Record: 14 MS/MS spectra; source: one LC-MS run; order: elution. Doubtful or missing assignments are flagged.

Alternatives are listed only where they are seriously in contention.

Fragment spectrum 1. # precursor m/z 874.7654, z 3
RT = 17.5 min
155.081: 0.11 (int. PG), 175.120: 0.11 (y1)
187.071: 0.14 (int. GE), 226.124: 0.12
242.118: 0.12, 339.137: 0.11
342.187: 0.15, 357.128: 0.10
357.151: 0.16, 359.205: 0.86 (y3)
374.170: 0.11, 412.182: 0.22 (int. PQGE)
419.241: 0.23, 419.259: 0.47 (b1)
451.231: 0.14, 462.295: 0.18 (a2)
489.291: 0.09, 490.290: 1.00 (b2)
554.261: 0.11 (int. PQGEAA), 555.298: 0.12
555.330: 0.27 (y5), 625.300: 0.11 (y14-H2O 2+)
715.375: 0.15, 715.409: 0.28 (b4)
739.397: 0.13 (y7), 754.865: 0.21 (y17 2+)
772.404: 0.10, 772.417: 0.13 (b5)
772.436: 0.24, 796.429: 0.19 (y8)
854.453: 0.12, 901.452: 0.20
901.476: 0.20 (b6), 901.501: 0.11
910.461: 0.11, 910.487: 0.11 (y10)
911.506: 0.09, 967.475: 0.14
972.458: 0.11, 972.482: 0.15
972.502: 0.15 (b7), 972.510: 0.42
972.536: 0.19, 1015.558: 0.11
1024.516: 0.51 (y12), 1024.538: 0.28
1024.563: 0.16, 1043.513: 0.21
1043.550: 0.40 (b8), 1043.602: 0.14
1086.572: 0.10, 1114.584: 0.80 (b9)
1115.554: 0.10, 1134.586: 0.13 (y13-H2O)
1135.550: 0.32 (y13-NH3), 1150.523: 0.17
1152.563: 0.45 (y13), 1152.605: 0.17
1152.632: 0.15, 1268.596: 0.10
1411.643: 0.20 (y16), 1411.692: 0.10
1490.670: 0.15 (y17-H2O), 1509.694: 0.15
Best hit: (itraq8)-NAPQGEAAAPGSDQGGGGGPSPVPSR
Assignment confidence: firm

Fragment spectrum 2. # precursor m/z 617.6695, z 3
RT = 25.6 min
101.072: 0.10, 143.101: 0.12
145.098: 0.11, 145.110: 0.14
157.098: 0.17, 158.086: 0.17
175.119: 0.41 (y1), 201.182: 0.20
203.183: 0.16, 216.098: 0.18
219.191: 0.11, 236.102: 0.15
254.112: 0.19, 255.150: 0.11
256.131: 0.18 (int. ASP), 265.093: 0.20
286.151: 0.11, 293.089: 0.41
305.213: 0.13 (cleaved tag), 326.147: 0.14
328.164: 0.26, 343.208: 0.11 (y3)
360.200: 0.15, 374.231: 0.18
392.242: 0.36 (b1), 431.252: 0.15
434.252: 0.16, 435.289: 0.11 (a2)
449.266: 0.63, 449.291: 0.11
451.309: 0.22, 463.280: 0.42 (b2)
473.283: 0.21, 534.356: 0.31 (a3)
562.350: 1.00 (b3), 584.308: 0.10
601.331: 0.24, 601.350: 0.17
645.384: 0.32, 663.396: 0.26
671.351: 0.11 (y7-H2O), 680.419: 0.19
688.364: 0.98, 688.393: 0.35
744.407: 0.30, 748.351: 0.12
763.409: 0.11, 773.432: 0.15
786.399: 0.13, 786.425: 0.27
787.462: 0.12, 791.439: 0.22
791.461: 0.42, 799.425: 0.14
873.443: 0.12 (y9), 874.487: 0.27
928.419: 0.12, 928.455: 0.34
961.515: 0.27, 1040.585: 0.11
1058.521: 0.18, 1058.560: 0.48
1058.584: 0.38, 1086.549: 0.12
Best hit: (itraq8)-SAVPFTASPATSSAPR
Assignment confidence: good

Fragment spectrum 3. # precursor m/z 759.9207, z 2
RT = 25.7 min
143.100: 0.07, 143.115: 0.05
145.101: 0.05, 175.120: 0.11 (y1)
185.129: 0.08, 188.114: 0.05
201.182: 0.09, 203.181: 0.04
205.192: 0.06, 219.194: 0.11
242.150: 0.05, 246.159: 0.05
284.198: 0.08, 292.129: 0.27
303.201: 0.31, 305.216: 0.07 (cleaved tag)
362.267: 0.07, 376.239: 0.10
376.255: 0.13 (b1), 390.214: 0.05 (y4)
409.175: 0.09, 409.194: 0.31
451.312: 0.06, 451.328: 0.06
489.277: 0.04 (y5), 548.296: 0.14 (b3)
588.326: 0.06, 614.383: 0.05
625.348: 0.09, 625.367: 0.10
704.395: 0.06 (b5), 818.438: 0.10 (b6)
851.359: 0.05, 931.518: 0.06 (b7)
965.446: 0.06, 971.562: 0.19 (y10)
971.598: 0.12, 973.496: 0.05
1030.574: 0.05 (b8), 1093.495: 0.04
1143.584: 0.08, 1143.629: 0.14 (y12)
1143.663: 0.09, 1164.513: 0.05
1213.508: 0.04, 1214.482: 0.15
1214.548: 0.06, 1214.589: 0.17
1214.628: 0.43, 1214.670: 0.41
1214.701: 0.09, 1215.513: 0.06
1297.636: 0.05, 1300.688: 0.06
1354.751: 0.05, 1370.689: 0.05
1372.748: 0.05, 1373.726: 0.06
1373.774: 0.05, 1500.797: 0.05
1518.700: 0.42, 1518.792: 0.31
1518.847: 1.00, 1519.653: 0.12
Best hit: (itraq8)-AGDGVNIVVTGGR
Assignment confidence: good

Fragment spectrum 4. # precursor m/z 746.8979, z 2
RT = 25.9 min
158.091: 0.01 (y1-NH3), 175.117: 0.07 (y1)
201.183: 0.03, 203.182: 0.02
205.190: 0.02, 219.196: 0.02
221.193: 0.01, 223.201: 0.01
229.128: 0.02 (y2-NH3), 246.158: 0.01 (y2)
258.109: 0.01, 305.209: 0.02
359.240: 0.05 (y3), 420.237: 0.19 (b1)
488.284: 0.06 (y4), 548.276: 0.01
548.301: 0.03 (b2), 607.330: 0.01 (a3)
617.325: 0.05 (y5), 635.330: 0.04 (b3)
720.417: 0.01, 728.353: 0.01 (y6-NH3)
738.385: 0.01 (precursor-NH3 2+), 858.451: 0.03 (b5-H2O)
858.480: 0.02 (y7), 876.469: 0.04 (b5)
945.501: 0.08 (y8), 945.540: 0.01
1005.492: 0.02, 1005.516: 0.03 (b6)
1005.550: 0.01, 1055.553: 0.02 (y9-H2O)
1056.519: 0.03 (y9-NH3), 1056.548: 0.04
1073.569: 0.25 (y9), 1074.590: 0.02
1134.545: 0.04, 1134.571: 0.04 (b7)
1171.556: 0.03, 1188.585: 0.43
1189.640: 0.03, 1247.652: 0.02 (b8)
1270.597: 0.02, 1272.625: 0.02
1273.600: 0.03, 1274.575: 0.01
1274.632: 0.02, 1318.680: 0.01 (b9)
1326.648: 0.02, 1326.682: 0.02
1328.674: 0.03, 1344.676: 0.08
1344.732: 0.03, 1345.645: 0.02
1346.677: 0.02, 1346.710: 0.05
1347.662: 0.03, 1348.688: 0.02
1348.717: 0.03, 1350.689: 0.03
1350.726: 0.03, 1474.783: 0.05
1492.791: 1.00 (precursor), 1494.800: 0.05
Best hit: (itraq8)-DQSLQEELAR
Assignment confidence: firm

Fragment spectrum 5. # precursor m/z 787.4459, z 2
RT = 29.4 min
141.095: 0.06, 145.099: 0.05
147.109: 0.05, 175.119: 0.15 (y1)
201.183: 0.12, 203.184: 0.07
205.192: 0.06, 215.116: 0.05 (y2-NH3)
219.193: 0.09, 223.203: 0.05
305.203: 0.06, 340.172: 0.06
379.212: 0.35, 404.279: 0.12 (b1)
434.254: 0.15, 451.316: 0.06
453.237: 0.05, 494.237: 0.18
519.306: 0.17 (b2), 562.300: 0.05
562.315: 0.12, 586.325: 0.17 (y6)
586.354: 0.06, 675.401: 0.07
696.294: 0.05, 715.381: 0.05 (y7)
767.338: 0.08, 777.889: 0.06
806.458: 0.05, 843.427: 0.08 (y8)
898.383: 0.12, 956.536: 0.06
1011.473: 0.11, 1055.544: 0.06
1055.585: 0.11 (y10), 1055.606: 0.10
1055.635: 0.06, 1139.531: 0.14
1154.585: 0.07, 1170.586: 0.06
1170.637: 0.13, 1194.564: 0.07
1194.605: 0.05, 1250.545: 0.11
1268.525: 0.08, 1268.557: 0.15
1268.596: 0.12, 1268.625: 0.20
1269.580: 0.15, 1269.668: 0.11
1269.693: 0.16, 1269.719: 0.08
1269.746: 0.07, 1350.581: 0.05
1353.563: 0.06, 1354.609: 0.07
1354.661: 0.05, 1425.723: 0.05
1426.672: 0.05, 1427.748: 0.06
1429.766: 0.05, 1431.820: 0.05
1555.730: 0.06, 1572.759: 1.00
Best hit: (itraq8)-VDVIQEPGLSGR
Assignment confidence: good

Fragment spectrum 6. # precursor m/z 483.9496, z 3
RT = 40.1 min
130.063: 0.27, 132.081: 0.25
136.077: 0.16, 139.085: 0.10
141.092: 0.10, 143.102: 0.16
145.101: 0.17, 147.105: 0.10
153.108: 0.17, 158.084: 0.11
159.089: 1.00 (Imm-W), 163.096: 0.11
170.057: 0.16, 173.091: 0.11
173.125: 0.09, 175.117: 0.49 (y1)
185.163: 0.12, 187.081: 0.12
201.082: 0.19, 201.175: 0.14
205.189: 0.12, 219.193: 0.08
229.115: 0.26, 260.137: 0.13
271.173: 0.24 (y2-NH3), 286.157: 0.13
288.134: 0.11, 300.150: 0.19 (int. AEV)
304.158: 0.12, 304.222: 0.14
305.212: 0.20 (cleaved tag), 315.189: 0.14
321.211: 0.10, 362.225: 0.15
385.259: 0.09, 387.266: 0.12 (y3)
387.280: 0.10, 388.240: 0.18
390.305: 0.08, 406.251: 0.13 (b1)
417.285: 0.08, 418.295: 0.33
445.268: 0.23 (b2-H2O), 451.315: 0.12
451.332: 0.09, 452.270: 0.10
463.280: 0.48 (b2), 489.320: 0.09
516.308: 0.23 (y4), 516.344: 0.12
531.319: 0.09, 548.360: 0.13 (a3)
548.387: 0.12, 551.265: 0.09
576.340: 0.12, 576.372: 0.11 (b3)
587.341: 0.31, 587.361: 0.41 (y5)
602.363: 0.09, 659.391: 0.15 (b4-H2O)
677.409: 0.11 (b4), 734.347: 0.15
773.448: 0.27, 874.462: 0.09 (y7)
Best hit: (itraq8)-TGITWAEVLR
Assignment confidence: firm

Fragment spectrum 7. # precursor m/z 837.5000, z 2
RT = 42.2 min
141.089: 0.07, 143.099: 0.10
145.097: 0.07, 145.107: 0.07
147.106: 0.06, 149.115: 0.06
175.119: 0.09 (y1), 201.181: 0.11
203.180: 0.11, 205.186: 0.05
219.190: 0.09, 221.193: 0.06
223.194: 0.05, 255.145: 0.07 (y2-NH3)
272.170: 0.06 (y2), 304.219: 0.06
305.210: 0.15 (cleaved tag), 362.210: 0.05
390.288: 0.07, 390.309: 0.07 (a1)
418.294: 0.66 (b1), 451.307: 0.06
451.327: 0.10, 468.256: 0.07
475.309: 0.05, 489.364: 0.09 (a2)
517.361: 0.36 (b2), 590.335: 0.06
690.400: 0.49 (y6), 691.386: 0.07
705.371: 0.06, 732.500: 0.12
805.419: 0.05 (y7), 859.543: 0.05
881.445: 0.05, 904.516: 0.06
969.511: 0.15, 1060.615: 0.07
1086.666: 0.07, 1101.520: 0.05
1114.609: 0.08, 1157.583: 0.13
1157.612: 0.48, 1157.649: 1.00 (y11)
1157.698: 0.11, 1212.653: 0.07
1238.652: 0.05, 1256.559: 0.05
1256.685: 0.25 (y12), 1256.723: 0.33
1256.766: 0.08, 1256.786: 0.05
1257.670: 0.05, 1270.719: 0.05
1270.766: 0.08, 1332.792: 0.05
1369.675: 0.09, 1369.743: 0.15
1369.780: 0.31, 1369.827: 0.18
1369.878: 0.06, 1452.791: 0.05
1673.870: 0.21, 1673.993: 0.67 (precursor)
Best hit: (itraq8)-IVPGVVDGTFLPR
Assignment confidence: firm

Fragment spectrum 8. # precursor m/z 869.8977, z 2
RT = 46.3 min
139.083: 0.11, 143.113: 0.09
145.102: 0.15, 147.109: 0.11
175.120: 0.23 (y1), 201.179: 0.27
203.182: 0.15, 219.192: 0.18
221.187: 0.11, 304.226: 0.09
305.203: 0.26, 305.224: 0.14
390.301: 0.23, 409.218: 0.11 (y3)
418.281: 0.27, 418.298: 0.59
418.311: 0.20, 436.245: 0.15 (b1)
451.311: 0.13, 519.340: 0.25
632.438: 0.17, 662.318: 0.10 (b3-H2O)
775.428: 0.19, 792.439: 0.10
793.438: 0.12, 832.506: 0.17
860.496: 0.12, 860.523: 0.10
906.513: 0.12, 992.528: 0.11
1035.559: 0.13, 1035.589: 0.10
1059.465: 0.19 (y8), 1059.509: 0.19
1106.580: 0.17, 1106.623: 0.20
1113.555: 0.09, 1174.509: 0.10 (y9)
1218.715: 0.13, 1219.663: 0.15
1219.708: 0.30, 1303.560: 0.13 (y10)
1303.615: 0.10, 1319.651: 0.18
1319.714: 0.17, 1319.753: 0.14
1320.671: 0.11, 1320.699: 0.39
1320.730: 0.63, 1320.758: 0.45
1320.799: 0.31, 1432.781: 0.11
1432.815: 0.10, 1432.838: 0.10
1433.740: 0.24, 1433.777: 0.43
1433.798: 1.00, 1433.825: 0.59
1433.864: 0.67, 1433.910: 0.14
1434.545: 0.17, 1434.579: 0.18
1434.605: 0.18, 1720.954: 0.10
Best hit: (itraq8)-MEDGEFWMSFR
Assignment confidence: good

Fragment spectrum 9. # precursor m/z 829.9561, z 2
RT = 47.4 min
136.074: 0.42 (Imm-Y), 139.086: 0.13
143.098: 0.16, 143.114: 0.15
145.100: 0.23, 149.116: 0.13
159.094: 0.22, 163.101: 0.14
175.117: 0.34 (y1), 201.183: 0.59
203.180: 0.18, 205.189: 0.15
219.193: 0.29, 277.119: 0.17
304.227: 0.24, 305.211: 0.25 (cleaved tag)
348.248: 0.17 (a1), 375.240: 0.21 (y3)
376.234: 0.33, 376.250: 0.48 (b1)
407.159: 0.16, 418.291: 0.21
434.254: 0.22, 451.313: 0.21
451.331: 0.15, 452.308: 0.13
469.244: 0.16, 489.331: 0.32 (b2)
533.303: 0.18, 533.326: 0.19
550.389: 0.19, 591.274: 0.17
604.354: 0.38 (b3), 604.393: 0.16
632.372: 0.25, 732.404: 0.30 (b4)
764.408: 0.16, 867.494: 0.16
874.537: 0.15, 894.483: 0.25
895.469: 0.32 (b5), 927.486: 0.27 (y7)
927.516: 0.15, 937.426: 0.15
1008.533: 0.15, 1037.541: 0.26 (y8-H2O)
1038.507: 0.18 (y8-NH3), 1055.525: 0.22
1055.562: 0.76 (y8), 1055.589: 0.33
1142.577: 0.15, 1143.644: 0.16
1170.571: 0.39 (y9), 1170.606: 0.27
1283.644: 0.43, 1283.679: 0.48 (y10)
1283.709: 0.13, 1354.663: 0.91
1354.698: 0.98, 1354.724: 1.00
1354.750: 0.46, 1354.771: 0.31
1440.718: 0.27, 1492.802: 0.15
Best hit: (itraq8)-AIDQYIFELSR
Assignment confidence: firm

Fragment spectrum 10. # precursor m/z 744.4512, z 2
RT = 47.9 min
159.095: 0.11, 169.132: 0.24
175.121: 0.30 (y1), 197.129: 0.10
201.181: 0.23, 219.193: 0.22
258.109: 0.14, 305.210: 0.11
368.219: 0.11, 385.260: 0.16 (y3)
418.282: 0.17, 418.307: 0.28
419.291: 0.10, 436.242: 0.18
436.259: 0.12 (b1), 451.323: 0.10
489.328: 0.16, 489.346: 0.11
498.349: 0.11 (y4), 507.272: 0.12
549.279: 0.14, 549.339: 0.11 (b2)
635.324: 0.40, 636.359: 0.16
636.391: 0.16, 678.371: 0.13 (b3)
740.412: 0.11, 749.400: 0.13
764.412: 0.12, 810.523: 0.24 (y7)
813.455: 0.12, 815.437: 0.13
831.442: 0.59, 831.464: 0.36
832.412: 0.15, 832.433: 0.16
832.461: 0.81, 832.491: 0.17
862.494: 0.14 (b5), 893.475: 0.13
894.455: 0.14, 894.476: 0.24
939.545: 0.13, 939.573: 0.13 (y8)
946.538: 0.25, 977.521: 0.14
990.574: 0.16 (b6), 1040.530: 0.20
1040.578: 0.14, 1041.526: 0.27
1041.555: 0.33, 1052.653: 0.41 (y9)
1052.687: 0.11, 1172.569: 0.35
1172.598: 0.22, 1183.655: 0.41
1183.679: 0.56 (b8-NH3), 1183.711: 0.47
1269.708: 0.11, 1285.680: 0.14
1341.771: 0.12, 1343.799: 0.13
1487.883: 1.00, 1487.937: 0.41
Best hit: (itraq8)-MLEALQLPLR
Assignment confidence: firm

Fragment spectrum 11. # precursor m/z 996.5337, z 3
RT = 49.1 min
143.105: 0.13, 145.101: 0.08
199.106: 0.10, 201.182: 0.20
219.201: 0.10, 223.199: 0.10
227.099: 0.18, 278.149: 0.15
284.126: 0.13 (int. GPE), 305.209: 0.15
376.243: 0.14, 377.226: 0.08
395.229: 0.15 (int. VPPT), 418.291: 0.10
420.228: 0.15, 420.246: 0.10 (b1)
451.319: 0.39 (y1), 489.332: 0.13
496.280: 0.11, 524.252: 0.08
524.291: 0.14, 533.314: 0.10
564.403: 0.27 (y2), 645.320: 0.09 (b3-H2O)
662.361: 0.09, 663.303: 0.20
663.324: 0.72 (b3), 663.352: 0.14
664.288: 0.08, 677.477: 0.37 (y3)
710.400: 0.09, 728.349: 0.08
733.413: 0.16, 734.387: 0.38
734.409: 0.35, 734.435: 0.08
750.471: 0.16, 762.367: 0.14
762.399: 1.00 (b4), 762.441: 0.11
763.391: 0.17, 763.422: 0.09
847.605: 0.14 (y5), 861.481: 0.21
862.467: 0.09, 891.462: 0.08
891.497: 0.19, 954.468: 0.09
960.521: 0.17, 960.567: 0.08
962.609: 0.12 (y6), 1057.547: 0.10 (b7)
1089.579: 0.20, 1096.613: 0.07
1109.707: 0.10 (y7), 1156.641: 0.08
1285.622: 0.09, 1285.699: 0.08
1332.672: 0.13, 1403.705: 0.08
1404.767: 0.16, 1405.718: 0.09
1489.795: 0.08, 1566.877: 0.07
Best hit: (itraq8)-DENVPPTVEFGPEYFDGIIIK(itraq8)
Assignment confidence: firm

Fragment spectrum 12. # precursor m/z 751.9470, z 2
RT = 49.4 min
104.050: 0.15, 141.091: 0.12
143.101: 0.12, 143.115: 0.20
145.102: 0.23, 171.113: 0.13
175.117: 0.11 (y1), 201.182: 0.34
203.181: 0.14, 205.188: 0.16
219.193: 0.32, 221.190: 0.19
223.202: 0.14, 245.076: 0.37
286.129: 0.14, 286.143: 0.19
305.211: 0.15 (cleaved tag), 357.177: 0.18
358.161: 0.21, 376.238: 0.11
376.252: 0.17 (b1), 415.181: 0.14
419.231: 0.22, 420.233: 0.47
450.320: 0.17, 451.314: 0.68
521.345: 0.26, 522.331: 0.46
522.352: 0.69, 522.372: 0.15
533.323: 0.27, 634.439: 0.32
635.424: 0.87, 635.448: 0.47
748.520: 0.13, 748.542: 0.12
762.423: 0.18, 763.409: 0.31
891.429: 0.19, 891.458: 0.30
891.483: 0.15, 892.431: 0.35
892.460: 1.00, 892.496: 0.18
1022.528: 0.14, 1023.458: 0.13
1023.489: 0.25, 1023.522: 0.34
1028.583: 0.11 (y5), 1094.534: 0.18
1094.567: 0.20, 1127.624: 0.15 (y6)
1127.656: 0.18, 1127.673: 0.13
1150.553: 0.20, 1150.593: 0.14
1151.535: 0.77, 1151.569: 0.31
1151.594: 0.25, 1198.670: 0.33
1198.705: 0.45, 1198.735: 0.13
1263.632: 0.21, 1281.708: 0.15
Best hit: (itraq8)-AVYEEK(itraq8)R
Assignment confidence: tentative

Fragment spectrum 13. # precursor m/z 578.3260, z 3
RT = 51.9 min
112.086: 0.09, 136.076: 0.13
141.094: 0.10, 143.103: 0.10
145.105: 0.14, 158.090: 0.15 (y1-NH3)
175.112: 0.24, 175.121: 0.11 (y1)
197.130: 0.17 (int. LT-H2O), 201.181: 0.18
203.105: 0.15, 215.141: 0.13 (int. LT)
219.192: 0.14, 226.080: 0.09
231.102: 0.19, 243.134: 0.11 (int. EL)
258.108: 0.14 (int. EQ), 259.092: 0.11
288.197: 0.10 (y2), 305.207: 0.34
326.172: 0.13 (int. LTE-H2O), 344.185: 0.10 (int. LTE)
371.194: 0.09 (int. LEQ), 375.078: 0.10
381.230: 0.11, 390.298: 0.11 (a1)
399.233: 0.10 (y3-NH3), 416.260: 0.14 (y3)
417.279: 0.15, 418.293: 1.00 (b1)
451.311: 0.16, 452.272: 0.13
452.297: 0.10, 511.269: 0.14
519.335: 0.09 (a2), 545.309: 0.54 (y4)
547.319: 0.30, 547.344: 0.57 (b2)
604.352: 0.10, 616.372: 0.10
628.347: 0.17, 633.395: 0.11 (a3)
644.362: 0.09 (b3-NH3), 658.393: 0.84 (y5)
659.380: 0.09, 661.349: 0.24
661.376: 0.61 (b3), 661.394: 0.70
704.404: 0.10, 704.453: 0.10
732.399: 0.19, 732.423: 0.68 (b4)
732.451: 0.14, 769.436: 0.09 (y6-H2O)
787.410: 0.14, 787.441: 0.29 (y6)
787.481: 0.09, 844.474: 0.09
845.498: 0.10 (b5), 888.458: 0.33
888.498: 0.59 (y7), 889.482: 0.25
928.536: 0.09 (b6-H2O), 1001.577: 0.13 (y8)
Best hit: (itraq8)-LENALTELEQLR
Assignment confidence: firm

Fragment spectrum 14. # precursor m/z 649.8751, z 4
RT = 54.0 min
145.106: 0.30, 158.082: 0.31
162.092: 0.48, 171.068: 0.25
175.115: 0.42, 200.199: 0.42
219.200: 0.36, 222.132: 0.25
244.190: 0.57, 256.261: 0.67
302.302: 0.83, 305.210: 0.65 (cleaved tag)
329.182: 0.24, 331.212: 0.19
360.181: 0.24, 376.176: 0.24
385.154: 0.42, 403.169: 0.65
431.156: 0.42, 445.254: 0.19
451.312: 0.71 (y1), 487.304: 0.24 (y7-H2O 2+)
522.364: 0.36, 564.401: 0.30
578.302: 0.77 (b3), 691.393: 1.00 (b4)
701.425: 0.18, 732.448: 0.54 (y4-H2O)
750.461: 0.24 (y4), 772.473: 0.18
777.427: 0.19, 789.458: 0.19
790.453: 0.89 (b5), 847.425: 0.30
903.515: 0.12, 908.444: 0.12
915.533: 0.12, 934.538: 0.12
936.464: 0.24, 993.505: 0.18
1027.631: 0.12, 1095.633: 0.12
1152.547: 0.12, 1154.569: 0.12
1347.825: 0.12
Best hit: (itraq8)-SGELVVQALEQFAAVVEAK(itraq8)
Assignment confidence: good

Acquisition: The sample derives from Felis catus. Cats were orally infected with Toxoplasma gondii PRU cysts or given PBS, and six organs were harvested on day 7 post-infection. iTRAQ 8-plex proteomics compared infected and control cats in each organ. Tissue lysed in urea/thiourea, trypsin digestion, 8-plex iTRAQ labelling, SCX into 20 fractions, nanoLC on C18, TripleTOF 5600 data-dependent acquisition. Sample conditions: time: 7 days post-infection. Digestion of the proteins employed trypsin. The mass spectrometer was TripleTOF 5600.